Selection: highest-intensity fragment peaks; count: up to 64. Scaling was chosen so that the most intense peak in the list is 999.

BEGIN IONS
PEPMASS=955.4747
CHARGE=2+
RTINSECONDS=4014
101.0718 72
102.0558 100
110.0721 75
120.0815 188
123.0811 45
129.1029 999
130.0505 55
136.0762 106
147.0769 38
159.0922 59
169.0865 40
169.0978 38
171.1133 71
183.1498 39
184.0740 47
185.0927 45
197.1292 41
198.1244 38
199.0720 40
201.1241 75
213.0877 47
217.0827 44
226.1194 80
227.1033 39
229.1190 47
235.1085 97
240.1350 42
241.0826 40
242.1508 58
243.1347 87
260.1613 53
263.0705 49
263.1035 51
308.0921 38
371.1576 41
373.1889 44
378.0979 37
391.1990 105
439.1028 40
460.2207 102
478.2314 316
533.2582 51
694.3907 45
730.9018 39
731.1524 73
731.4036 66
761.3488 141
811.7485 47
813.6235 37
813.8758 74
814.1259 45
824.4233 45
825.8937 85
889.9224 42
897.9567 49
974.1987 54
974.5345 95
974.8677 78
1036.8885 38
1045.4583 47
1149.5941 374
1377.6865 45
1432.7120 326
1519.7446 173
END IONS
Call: DFKSPADPSRYITGDQL
Reliability: 0.99
Molecular formula: C84H128N22O29; Calculated mass: 1908.9218 Da; Explained intensity: 48%; Source protein: Gamma-enolase (Eno2, P17183); Protein positions: 260-276
Fragment annotation: 260.1613 [y(2)], 533.2582 [y(5)], 1149.5941 [y(10)], 1432.7120 [y(13)], 1519.7446 [y(14)], 824.4233 [y(15)++], 897.9567 [y(16)++], 263.1035 [b(2)], 391.1990 [b(3)], 478.2314 [b(4)], 761.3488 [b(7)], 1377.6865 [b(12)], 825.8937 [b(15)++], 889.9224 [b(16)++], 242.1508 [y(2)-H2O], 243.1347 [y(2)-NH3], 373.1889 [b(3)-H2O], 460.2207 [b(4)-H2O], 235.1085 [a(2)], 169.0978 [int(PA)], 185.0927 [int(SP)], 213.0877 [int(DP)], 371.1576 [int(SPAD)], 101.0718 [Imm-Q], 120.0815 [Imm-F], 136.0762 [Imm-Y]

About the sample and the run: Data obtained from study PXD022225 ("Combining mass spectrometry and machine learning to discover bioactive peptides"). Organism(s): Mus musculus. No protease digestion was performed before the peptides were measured. Fragmented by HCD.